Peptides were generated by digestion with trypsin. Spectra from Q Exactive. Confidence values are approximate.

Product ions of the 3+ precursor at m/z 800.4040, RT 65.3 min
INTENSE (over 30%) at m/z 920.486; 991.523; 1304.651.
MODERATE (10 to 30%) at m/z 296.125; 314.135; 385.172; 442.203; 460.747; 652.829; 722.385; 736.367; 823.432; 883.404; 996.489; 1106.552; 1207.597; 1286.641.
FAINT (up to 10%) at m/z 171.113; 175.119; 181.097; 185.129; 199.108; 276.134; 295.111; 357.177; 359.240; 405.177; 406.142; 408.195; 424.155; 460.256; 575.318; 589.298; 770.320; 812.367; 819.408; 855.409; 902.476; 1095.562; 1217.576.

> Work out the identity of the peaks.
175.119 y1; 359.240 y3; 575.318 y5; 722.385 y6; 823.432 y7; 920.486 y8; 460.747 y8++; 991.523 y9; 1106.552 y10; 1207.597 y11; 1304.651 y12; 652.829 y12++; 185.129 b2; 460.256 b4; 589.298 b5; 736.367 b6; 883.404 b7; 996.489 b8; 1095.562 b9; 902.476 y8-H2O; 1286.641 y12-H2O; 819.408 b7-CH4SO; 855.409 a7; 171.113 internal-PT-CO; 181.097 internal-PT-H2O; 199.108 internal-PT; 276.134 internal-FQ; 295.111 internal-FM[+15.9949]; 296.125 internal-PTD-H2O; 314.135 internal-PTD; 385.172 internal-PTDA; 405.177 internal-FQE; 406.142 internal-EFM[+15.9949]-H2O; 408.195 internal-FM[+15.9949]I; 424.155 internal-EFM[+15.9949]

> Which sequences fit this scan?
LAFQEFM[+15.9949]IVPTDAPTFSEALR
Conf.: high, 99%
Alternative assignments: nothing close